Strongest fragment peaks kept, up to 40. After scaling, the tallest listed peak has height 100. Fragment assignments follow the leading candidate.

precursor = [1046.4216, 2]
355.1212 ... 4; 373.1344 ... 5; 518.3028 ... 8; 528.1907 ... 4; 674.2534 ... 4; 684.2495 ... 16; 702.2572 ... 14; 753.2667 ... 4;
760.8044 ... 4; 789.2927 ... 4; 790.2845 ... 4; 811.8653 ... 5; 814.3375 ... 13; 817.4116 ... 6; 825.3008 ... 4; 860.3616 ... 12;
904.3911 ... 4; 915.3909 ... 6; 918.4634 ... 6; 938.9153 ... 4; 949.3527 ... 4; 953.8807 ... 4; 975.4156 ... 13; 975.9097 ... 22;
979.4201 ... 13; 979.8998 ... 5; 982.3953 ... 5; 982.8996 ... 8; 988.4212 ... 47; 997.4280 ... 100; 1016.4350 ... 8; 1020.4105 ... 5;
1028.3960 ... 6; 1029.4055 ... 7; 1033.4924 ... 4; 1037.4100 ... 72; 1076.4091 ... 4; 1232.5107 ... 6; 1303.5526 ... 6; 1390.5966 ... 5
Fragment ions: y4+ at 518.3028, y6+ +S(+79.97)E at 814.3375, y7+ +T at 915.3909, y8+ +T at 1016.4350, y10+ +TD at 1232.5107, y11+ +A at 1303.5526, y12+ +S at 1390.5966, y15++ +AEE at 860.3616, b4+ at 373.1344, b7+ +AEE at 702.2572, b8+ +S at 789.2927, b11+ +ATD at 1076.4091, y7-H3PO4+ at 817.4116, y8-H3PO4+ at 918.4634, y9-H3PO4+ at 1033.4924, y17-H3PO4++ at 904.3911, b4-H2O+ at 355.1212, b7-H2O+ at 684.2495, prec-H3PO4++ at 997.4280, prec-H2O++ at 1037.4100
Matches:
* EGGEAEESATDTTS(+79.97)ETNKR | 75%
* EGGEAEESATDTT(+79.97)SETNKR | 15%
* EGGEAEESATDTTSET(+79.97)NKR | 5%
The peaks do not settle the modification site.
Protein: Phosphoprotein associated with glycosphingolipid-enriched microdomains 1 (PAG1, Q9NWQ8)
Taxon: Homo sapiens
Precursor neutral mass: 2090.829 Da

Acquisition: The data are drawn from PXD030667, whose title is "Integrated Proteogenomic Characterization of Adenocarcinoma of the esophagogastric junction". Species sampled: Homo sapiens. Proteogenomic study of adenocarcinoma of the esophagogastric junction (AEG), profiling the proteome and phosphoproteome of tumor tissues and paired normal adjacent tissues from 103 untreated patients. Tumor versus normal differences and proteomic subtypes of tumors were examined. Enzyme: trypsin. Note that the instrument was autoflex.